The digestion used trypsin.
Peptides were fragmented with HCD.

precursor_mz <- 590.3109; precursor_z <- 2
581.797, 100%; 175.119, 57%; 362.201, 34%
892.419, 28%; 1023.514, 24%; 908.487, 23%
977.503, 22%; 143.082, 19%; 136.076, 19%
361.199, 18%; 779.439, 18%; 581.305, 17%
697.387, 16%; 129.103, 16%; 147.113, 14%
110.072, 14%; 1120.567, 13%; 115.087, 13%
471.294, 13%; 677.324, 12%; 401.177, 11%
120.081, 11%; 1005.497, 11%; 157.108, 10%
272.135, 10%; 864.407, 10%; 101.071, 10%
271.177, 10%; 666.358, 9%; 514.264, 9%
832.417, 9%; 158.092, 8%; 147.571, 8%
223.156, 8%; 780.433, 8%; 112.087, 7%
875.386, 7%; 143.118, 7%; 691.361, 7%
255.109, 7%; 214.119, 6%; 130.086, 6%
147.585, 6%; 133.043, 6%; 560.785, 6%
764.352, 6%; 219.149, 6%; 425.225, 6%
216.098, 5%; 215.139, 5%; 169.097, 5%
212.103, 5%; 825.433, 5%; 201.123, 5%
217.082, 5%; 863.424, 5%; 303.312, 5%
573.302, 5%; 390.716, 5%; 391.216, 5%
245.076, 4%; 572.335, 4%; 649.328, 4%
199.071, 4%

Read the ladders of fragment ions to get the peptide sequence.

Neutral mass 1178.607 Da (precursor m/z 590.3109, 2+).

y fragments, read from the C-terminus, starting with one water and one proton (19.018):
y1 175.119: +156.101 = R
y ion 666.358: +491.239 = an open gap
y ion 779.439: +113.081 = L/I
y ion 908.487: +129.048 = E
y ion 1023.514: +115.027 = D
Going from the last y ion to the whole peptide (MH+): 156.10 = R

For the b series, read from the N-terminus and start from a proton (1.007):
b2 272.135: +271.128 = a gap that could be D + R
b3 401.177: +129.042 = E
b4 514.264: +113.087 = L/I
b5 677.324: +163.060 = Y
b6 764.352: +87.028 = S
b7 892.419: +128.067 = Q
b8 1005.497: +113.078 = L/I
MH+ - H2O - last b ion: 156.11 = R

Peptide matched to the spectrum: RDELYSQIR, computed mass 1178.604 Da. Note that the steps do not separate L from I.

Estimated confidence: 99%
Assigned peaks: {"prec-NH3++": 581.80, "y1": 175.12, "b7": 892.42, "y8": 1023.51, "y7": 908.49, "a8": 977.50, "Imm-Y": 136.08, "y6": 779.44, "prec-H2O++": 581.31, "b5": 677.32, "b3": 401.18, "b8": 1005.50, "y1-H2O": 157.11, "b2": 272.14, "Imm-Q": 101.07, "y2-NH3": 271.18, "y5": 666.36, "b4": 514.26, "y1-NH3": 158.09, "Imm-R-NH3": 112.09, "b7-NH3": 875.39, "b2-NH3": 255.11, "b6": 764.35, "internal SQ": 216.10, "internal DE-CO": 217.08, "internal DE": 245.08, "y5-NH3": 649.33}